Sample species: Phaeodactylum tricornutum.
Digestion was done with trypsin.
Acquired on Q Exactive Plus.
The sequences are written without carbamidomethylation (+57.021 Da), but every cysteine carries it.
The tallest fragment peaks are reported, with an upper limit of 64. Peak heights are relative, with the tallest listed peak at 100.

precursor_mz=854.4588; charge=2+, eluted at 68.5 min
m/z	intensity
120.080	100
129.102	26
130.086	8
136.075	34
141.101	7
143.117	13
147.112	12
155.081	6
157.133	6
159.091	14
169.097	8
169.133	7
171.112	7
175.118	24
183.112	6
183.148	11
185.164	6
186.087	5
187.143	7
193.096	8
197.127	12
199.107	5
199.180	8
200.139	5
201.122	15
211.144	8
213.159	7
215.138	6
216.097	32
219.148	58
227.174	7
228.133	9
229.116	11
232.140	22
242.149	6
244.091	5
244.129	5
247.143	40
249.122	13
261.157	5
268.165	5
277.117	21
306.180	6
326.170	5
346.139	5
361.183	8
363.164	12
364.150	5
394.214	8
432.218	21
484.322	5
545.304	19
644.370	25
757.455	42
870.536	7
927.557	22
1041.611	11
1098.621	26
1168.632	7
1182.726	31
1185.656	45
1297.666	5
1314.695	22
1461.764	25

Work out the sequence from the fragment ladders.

The precursor's neutral mass is 1706.903 Da, given m/z 854.4588 and charge 2+.

y ions read from the C-terminal end; the starting point is water plus a proton (19.018):
y1 175.118: +156.100 = R
y2 232.140: +57.022 = G
y3 361.183: +129.043 = E
y4 432.218: +71.035 = A
y5 545.304: +113.086 = L/I
y6 644.370: +99.066 = V
y7 757.455: +113.085 = L/I
y8 870.536: +113.081 = L/I
y9 927.557: +57.021 = G
y10 1041.611: +114.054 = N
y11 1098.621: +57.010 = G
y12 1185.656: +87.035 = S
y13 1314.695: +129.039 = E
y14 1461.764: +147.069 = F
Intact peptide (MH+) less the final y ion: 246.15 = perhaps F + V (order unknown)

From the N-terminus, the b series, with one proton (1.007) as its origin:
b2 247.143: +246.136 = perhaps F + V (order unknown)
b3 394.214: +147.071 = F

What the steps support is (246.136 Da)FESGNGLLVLAEGR; they leave the rest open. Read L as L or I.

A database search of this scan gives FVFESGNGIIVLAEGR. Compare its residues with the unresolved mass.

The gap of 246.136 is FV, calculated 246.137.
The whole peptide comes to 1706.899 Da, against 1706.903 measured.

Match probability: 99%
Marked peaks:
ion	m/z
immonium F	120.08
int(GI-CO)	143.12
int(GI)	171.11
y1+	175.12
int(IV-CO)	185.16
int(II-CO)	199.18
int(IV)	213.16
a2+	219.15
int(II)	227.17
y2+	232.14
b2+	247.14
int(FE-CO)	249.12
int(FE)	277.12
int(FES-H2O)	346.14
y3+	361.18
int(FES)	364.15
b3+	394.21
y4+	432.22
y5+	545.30
y6+	644.37
y7+	757.46
y8+	870.54
y9+	927.56
y10+	1041.61
y11+	1098.62
y12-NH3+	1168.63
y12+	1185.66
y13-NH3+	1297.67
y13+	1314.70
y14+	1461.76